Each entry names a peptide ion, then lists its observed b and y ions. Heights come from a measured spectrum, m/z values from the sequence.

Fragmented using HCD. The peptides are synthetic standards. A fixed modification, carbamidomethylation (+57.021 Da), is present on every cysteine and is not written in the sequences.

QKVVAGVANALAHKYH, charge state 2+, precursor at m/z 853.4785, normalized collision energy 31
(156.077) 100 y1
(1251.659) 70 y12
(356.229) 62 b3
(1350.728) 56 y13
(319.140) 49 y2
(1180.622) 40 y11
(1024.532) 39 y9
(584.294) 32 y4
(1449.796) 28 y14
(775.944) 26 b15²⁺
(447.235) 23 y3
(953.495) 22 y8
(655.331) 19 y5
(725.402) 17 y14²⁺
(257.161) 17 b2
(839.452) 17 y7
(682.425) 15 b7

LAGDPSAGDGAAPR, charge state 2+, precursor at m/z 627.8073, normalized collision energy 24
(449.723) 100 y10²⁺
(898.438) 91 y10
(357.177) 74 b4
(185.128) 38 b2
(643.316) 23 y7
(1070.486) 20 y12
(571.265) 15 y13²⁺
(535.747) 11 y12²⁺
(471.267) 10 y5
(801.385) 10 y9
(272.172) 10 y2
(714.353) 9 y8
(612.299) 9 b7
(242.150) 8 b3
(507.236) 7 y11²⁺
(343.209) 6 y3
(586.294) 4 y6
(541.262) 4 b6
(1013.465) 3 y11
(454.230) 3 b5
(983.443) 3 b12
(1141.523) 3 y13
(784.347) 2 b9
(912.406) 2 b11
(669.320) 1 b8
(414.246) 1 y4
(175.119) 1 y1
(841.369) 1 b10
(401.196) 1 y9²⁺
(1080.496) 1 b13

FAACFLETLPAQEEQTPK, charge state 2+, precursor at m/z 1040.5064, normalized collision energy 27
(1027.505) 100 y9
(244.166) 43 y2
(1370.680) 25 y12
(1241.637) 24 y11
(1140.589) 16 y10
(940.423) 13 b8
(1483.764) 12 y13
(839.376) 9 b7
(1630.832) 8 y14
(710.333) 8 b6
(345.213) 6 y3
(290.150) 6 b3
(597.249) 5 b5
(450.181) 5 b4
(147.113) 5 y1

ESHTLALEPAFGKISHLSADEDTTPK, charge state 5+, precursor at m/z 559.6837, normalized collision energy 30
(638.658) 100 y18³⁺
(639.310) 91 b6
(244.166) 42 y2
(963.427) 28 y9
(873.439) 23 y16²⁺
(446.261) 18 y4
(957.484) 17 y18²⁺
(799.905) 14 y15²⁺
(752.394) 13 b7
(908.957) 13 y17²⁺
(561.288) 12 y5
(568.273) 10 b5
(876.395) 10 y8
(707.346) 9 y13²⁺
(690.330) 8 y6
(805.357) 7 y7
(147.113) 7 y1
(345.213) 6 y3
(455.188) 6 b4
(606.307) 5 y17³⁺
(607.288) 5 y11²⁺
(1076.511) 5 y10
(650.804) 4 y12²⁺
(771.394) 4 y14²⁺
(461.242) 4 b13³⁺
(582.628) 4 y16³⁺
(681.672) 4 y19³⁺
(354.141) 4 b3
(627.312) 4 b12²⁺
(719.367) 3 y20³⁺
(702.360) 3 b20³⁺
(538.759) 2 y10²⁺

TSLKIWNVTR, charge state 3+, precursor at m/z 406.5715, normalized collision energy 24
(558.830) 100 y9²⁺
(515.314) 82 y8²⁺
(788.441) 65 y6
(675.357) 57 y5
(458.772) 57 y7²⁺
(489.278) 41 y4
(375.235) 37 y3
(276.167) 37 y2
(189.087) 29 b2
(916.536) 8 y7
(543.350) 8 b5
(175.119) 7 y1
(843.472) 5 b7
(422.240) 4 b7²⁺
(729.429) 3 b6
(365.218) 3 b6²⁺
(338.182) 3 y5²⁺
(430.266) 3 b4
(188.121) 2 y3²⁺
(245.143) 1 y4²⁺
(272.179) 1 b5²⁺
(394.724) 1 y6²⁺
(942.541) 1 b8

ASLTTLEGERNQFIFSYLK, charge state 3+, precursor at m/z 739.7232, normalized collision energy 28
(973.505) 100 y16²⁺
(922.981) 95 y15²⁺
(815.915) 63 y13²⁺
(872.457) 61 y14²⁺
(751.394) 54 y12²⁺
(1030.047) 24 y17²⁺
(159.076) 17 b2
(373.208) 15 b4
(657.361) 11 y5
(658.362) 10 y10²⁺
(770.445) 10 y6
(917.513) 9 y7
(147.113) 8 y1
(587.340) 7 b6
(716.383) 6 b7
(260.197) 6 y2
(510.292) 6 y4
(272.160) 5 b3
(474.256) 5 b5
(423.260) 5 y3

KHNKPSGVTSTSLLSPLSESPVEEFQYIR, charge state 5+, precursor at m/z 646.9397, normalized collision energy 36
(726.393) 100 y5
(984.479) 83 y7
(855.436) 71 y6
(451.266) 67 y3
(579.325) 65 y4
(669.362) 61 b13²⁺
(175.119) 57 y1
(612.820) 55 b12²⁺
(1180.600) 50 y9
(769.420) 33 b15²⁺
(288.203) 26 y2
(725.904) 24 b14²⁺
(1267.632) 20 y10
(1483.706) 19 y12
(655.353) 15 b19³⁺
(1083.547) 15 y8
(518.780) 14 b10²⁺
(380.204) 14 b3
(848.474) 13 b8
(266.161) 12 b2
(590.803) 12 y9²⁺
(508.299) 12 b4
(513.283) 8 b15³⁺
(569.304) 7 b11²⁺
(1036.553) 7 b10
(874.489) 6 b17²⁺
(424.741) 6 b8²⁺
(475.264) 6 b9²⁺
(428.222) 6 y6²⁺
(363.700) 5 y5²⁺
(817.947) 5 b16²⁺
(1224.633) 5 b12
(634.320) 4 y10²⁺
(1596.790) 4 y13
(918.005) 4 b18²⁺
(1396.674) 3 y11
(1450.801) 3 b14
(1537.833) 3 b15
(749.405) 3 b7